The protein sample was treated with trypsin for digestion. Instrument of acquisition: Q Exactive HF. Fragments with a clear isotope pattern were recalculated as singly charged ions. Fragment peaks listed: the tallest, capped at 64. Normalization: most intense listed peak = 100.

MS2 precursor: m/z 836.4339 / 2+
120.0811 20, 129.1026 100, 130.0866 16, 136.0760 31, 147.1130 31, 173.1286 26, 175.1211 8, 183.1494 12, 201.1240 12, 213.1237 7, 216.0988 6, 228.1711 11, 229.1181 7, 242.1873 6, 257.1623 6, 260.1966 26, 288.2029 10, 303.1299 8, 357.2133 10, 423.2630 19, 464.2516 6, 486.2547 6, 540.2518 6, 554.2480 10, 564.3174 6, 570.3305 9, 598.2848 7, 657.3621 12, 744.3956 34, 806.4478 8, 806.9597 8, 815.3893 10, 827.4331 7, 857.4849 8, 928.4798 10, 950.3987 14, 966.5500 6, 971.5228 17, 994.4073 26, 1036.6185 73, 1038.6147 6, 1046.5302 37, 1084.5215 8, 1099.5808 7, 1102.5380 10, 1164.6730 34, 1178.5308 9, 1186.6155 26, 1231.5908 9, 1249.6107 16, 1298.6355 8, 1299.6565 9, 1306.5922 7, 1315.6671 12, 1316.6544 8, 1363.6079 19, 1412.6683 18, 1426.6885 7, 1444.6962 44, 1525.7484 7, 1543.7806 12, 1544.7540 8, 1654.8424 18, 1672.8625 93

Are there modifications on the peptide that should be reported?
None.

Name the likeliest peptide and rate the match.
- KVEESQNISSFYLK [0.99]

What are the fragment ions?
147.1130 is y1 | 260.1966 is y2 | 423.2630 is y3 | 570.3305 is y4 | 657.3621 is y5 | 744.3956 is y6 | 857.4849 is y7 | 971.5228 is y8 | 1099.5808 is y9 | 1186.6155 is y10 | 1315.6671 is y11 | 1444.6962 is y12 | 1543.7806 is y13 | 228.1711 is b2 | 357.2133 is b3 | 486.2547 is b4 | 815.3893 is b7 | 928.4798 is b8 | 1102.5380 is b10 | 1249.6107 is b11 | 1412.6683 is b12 | 1525.7484 is b13 | 129.1026 is y1-H2O | 130.0866 is y1-NH3 | 242.1873 is y2-H2O | 1298.6355 is y11-NH3 | 1426.6885 is y12-H2O | 1084.5215 is b10-H2O | 1231.5908 is b11-H2O | 827.4331 is precursor-H2O^2 | 173.1286 is internal-IS-CO | 201.1240 is internal-IS | 216.0988 is internal-SQ | 229.1181 is internal-VE | 120.0811 is imm F | 136.0760 is imm Y

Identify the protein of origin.
nitric oxide dioxygenase (SMACR_05696, A0A8S8ZP45), residues 162 to 175.

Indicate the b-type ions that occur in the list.
b2, b3, b4, b7, b8, b10, b11, b12 and b13.

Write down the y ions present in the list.
y1, y2, y3, y4, y5, y6, y7, y8, y9, y10, y11, y12 and y13.